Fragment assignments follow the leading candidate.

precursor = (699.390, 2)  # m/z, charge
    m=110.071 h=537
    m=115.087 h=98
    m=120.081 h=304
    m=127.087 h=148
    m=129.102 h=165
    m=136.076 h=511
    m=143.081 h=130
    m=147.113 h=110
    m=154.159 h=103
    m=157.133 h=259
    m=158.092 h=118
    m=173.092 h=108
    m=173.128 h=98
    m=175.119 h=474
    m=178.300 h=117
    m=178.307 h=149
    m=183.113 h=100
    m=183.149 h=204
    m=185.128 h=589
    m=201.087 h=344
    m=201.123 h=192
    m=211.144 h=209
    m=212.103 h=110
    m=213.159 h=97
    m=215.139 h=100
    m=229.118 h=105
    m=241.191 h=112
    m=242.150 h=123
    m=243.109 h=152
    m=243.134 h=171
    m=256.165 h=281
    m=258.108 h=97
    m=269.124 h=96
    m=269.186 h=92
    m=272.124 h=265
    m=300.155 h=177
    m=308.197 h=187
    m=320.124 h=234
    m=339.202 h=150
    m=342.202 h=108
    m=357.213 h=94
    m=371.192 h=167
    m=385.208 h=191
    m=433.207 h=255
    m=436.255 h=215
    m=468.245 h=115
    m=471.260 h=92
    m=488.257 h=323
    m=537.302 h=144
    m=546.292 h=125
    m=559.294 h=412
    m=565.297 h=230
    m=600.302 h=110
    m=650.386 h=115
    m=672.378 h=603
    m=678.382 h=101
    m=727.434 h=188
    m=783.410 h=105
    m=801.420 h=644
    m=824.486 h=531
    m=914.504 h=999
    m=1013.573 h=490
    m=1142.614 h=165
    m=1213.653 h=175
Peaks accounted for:
y1 175.12
y5 488.26
y6 559.29
y7 672.38
y8 801.42
y9 914.50
y10 1013.57
y11 1142.61
y12 1213.65
b2 185.13
b3 256.17
b4 385.21
y1-NH3 158.09
y8-H2O 783.41
a2 157.13
a4 357.21
int(AA-CO) 115.09
int(AA) 143.08
int(AE-CO) 173.09
int(AE) 201.09
int(EV-CO) 201.12
int(VL) 213.16
int(LE-CO) 215.14
int(EV) 229.12
int(LAG) 242.15
int(AGN) 243.11
int(LE) 243.13
int(AAE) 272.12
int(AEV) 300.16
int(EVL) 342.20
int(AAEV) 371.19
Top candidate: LAAEVLELAGNAAR
P(correct): 0.99
Modified residues: none; Molecular formula: C60H104N18O20; Calculated monoisotopic mass: 1396.7674 Da; Intensity explained: 58%; Order taken from the database: L1-A2, G10-A13

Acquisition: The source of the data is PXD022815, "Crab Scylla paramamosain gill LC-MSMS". Organism(s): Scylla paramamosain. Enzyme used for proteolysis: trypsin. Mass spectrometer Orbitrap Fusion Lumos, fragmentation HCD.